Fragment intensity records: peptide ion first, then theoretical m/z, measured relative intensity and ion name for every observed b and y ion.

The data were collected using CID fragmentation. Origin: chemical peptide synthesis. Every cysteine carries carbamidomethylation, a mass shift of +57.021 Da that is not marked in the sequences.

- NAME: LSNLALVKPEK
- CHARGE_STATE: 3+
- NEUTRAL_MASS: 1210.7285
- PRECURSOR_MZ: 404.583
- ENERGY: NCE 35
| m/z (Th) | Rel. Int. | annotation |
| ---: | ---: | ---: |
| 201.123 | 7 | b2 |
| 357.231 | 1 | y6^2 |
| 373.208 | 2 | y3 |
| 392.750 | 5 | y7^2 |
| 449.292 | 5 | y8^2 |
| 499.287 | 1 | b5 |
| 501.303 | 1 | y4 |
| 506.314 | 48 | y9^2 |
| 549.830 | 100 | y10^2 |
| 600.372 | 2 | y5 |
| 713.456 | 2 | y6 |
| 784.493 | 2 | y7 |
END

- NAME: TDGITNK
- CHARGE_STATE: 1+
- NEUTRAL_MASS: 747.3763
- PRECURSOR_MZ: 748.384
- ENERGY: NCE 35
| m/z (Th) | Rel. Int. | annotation |
| ---: | ---: | ---: |
| 261.156 | 9 | y2 |
| 274.103 | 3 | b3 |
| 362.203 | 27 | y3 |
| 387.187 | 6 | b4 |
| 475.287 | 2 | y4 |
| 488.235 | 4 | b5 |
| 532.309 | 100 | y5 |
| 602.278 | 7 | b6 |
| 647.336 | 3 | y6 |
END

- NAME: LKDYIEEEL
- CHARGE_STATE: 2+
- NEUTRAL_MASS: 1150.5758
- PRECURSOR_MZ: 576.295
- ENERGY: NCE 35
| m/z (Th) | Rel. Int. | annotation |
| ---: | ---: | ---: |
| 242.186 | 10 | b2 |
| 261.145 | 8 | y2 |
| 357.213 | 2 | b3 |
| 390.187 | 8 | y3 |
| 446.227 | 3 | b7^2 |
| 510.748 | 100 | b8^2 |
| 519.230 | 41 | y4 |
| 520.277 | 48 | b4 |
| 632.314 | 12 | y5 |
| 633.361 | 68 | b5 |
| 762.403 | 29 | b6 |
| 795.377 | 1 | y6 |
| 891.446 | 29 | b7 |
| 910.404 | 10 | y7 |
| 1020.488 | 53 | b8 |
| 1038.499 | 2 | y8 |
END

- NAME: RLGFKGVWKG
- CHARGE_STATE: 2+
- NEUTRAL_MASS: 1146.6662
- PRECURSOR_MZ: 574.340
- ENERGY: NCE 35
| m/z (Th) | Rel. Int. | annotation |
| ---: | ---: | ---: |
| 204.134 | 3 | y2 |
| 270.192 | 2 | b2 |
| 390.214 | 5 | y3 |
| 472.777 | 7 | b8^2 |
| 474.282 | 3 | b4 |
| 536.824 | 100 | b9^2 |
| 546.303 | 5 | y5 |
| 602.377 | 7 | b5 |
| 659.399 | 2 | b6 |
| 758.467 | 20 | b7 |
| 944.547 | 22 | b8 |
END

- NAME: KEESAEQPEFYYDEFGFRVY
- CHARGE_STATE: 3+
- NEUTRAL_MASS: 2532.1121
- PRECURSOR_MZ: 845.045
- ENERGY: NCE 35
| m/z (Th) | Rel. Int. | annotation |
| ---: | ---: | ---: |
| 281.150 | 5 | y2 |
| 437.251 | 7 | y3 |
| 545.257 | 1 | b5 |
| 584.319 | 6 | y4 |
| 588.264 | 4 | b10^2 |
| 598.275 | 2 | y9^2 |
| 641.341 | 13 | y5 |
| 669.796 | 8 | b11^2 |
| 674.299 | 4 | b6 |
| 753.340 | 7 | y11^2 |
| 788.409 | 7 | y6 |
| 802.358 | 11 | b7 |
| 808.841 | 3 | b13^2 |
| 817.862 | 4 | y12^2 |
| 866.388 | 9 | y13^2 |
| 873.362 | 4 | b14^2 |
| 917.452 | 3 | y7 |
| 930.417 | 2 | y14^2 |
| 946.897 | 17 | b15^2 |
| 975.407 | 10 | b16^2 |
| 1028.453 | 2 | b9 |
| 1032.479 | 4 | y8 |
| 1048.942 | 18 | b17^2 |
| 1126.992 | 100 | b18^2 |
| 1175.521 | 3 | b10 |
| 1176.526 | 86 | b19^2 |
| 1195.542 | 3 | y9 |
| 1338.585 | 2 | b11 |
END

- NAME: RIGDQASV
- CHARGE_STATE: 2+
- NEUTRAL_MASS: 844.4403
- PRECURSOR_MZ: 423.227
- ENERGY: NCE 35
| m/z (Th) | Rel. Int. | annotation |
| ---: | ---: | ---: |
| 205.118 | 46 | y2 |
| 276.155 | 7 | y3 |
| 321.172 | 7 | b6^2 |
| 364.688 | 100 | b7^2 |
| 404.214 | 5 | y4 |
| 442.241 | 5 | b4 |
| 570.299 | 15 | b5 |
| 576.262 | 2 | y6 |
| 641.337 | 85 | b6 |
| 728.369 | 85 | b7 |
END